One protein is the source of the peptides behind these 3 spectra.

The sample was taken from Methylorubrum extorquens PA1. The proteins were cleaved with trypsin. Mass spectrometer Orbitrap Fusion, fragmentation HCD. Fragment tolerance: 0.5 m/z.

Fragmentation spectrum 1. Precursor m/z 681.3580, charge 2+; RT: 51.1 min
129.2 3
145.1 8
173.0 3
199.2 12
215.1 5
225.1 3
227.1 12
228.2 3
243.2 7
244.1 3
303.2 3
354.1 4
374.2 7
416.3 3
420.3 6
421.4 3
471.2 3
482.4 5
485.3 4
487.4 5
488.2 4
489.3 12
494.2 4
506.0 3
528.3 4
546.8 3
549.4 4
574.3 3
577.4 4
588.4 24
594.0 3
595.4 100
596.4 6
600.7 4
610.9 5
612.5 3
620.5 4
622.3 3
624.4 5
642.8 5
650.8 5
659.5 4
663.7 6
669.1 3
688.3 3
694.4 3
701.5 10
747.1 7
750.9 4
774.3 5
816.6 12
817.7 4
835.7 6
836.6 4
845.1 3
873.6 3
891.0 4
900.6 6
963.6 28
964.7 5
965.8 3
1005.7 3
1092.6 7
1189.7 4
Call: ATPEFDLGDIKR
Estimated confidence: confident, 99%
Next best: none in contention
Marked peaks:
a(2)	145.1
y(2)	303.2
y(3)	416.3
b(5)-18	528.3
y(5)	588.4
y(10)(2+)	595.4
y(6)	701.5
b(7)	774.3
y(7)	816.6
y(7) 13C	817.7
y(8)	963.6
y(8) 13C	964.7
y(9)	1092.6
y(10)	1189.7

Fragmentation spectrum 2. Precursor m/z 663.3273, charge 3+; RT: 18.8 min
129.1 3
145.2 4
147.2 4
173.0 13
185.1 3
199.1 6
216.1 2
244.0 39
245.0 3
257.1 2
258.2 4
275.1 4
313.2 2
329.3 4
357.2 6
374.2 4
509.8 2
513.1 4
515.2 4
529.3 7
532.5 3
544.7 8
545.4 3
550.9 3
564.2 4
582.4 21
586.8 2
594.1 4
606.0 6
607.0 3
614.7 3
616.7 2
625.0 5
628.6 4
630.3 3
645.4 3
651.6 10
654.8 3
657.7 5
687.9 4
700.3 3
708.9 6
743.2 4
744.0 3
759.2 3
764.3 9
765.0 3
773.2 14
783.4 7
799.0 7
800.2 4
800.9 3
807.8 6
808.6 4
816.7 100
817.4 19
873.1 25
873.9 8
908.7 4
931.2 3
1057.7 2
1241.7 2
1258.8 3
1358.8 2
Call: DGAISQDDEKRQAAEVQK
Estimated confidence: confident, 99%
Next best: none in contention
Marked peaks:
y(1)	147.2
b(2)	173.0
a(3)	216.1
b(3)	244.0
y(2)-18	257.1
y(2)	275.1
y(3)	374.2
y(9)(2+)	529.3
y(15)(3+)	582.4
y(6)	645.4
y(11)(2+)	651.6
y(12)(2+)	708.9
y(13)-18(2+) or y(13)-17(2+)	764.3
y(7) or y(13)(2+)	773.2
y(14)(2+)	816.7
y(15)(2+)	873.1
y(16)(2+)	908.7
b(9)	931.2
y(9)	1057.7

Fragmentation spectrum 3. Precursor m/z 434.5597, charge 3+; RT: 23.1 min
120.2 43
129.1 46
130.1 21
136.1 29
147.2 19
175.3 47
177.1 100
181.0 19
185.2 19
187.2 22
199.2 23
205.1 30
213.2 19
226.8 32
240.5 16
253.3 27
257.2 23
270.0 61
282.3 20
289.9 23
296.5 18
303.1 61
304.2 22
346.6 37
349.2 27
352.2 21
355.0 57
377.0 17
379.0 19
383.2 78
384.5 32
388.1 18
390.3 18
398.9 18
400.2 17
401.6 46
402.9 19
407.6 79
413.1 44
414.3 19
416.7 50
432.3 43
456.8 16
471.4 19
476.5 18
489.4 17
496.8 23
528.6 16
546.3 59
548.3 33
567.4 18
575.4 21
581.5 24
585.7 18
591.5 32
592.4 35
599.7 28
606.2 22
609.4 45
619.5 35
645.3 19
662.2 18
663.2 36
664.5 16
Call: LRIPEM[Oxidation]NEQR
Estimated confidence: confident, 99%
Next best: none in contention
Marked peaks:
y(1)	175.3
b(2)	270.0
y(2)	303.1
b(6)(2+)	379.0
b(3)	383.2
y(3)	432.3
y(4)	546.3
b(5)	609.4

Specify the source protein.
Ribosome-recycling factor (frr, A9W4H6).

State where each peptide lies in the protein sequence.
ATPEFDLGDIKR (2-13), LRIPEMNEQR (102-111), DGAISQDDEKRQAAEVQK (147-164).

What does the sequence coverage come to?
Covered: 40 of 187 residues = 21%.